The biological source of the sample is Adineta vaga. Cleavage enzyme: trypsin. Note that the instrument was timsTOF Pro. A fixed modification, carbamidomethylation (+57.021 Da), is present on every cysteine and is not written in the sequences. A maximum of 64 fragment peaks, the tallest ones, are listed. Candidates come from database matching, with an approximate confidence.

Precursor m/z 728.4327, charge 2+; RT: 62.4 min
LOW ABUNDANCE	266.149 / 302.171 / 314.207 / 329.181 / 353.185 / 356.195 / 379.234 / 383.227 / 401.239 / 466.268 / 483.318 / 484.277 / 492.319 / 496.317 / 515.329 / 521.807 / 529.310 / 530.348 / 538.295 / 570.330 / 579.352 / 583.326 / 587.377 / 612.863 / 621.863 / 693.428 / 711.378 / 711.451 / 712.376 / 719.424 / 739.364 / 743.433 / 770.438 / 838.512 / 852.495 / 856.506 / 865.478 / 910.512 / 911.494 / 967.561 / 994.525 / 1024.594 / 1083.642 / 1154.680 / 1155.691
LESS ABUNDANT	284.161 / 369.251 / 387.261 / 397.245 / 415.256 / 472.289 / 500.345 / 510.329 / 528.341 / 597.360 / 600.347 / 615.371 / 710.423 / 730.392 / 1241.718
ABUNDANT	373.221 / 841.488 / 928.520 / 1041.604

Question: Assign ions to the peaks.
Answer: y8 at 928.52 | y9 at 1041.60 | y3 at 373.22 | y7 at 841.49 | y5 at 600.35 | b4-H2O at 397.25 | b4 at 415.26 | b3-H2O at 284.16 | y4 at 472.29 | y11 at 1241.72 | b5 at 528.34 | b6-H2O at 597.36 | a5 at 500.35 | a4 at 387.26 | b5-H2O at 510.33 | b6 at 615.37 | b3 at 302.17 | y8-H2O at 910.51 | y5-NH3 at 583.33 | y8-NH3 at 911.49 | b10 at 1083.64 | y3-NH3 at 356.20 | y6-NH3 at 711.38 | int SLLS at 401.24 | int SLL at 314.21 | parent-H2O^2+ at 719.42 | b8 at 856.51 | int SLQ at 329.18 | a6 at 587.38 | y10 at 1154.68

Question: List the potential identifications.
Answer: LTSLLSLQQVPTR
Certainty: 99%